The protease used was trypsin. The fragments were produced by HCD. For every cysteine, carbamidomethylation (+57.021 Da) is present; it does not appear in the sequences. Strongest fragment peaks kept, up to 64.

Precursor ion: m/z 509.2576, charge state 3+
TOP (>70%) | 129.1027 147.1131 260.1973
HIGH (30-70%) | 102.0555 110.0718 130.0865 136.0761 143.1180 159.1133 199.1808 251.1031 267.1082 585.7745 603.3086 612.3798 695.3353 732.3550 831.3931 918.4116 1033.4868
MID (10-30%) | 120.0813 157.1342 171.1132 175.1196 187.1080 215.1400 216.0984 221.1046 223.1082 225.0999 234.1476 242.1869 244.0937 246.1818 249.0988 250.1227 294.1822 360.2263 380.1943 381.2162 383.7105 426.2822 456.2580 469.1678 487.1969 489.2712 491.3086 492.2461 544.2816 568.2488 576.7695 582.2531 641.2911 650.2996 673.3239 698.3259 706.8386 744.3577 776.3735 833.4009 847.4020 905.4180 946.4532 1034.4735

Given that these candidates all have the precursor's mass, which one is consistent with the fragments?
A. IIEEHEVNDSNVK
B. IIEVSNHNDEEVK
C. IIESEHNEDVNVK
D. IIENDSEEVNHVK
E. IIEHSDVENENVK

Answer: E
Per candidate, the matched b and y ions number 6 for A, 5 for B, 6 for C, 5 for D and 12 for E.

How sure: confident
Annotation: y1 (147.1131), y2 (246.1818), y3 (360.2263), y4 (489.2712), y5 (603.3086), y6 (732.3550), y8 (946.4532), y9 (1033.4868), y10(2+) (585.7745), y11(2+) (650.2996), y12(2+) (706.8386), b6 (695.3353), y1-18 (129.1027), y1-17 (130.0865), y10-18(2+) (576.7695), y11-18(2+) (641.2911), y12-17(2+) (698.3259), a2 (199.1808), int IEH (380.1943), int EHSD (469.1678), imm E (102.0555), imm H (110.0718)
Likely interfering peptide: VSSAEYYAK (2+), giving b2 (187.1080), y3 (381.2162), y4 (544.2816), y5 (673.3239), y6 (744.3577), y7 (831.3931)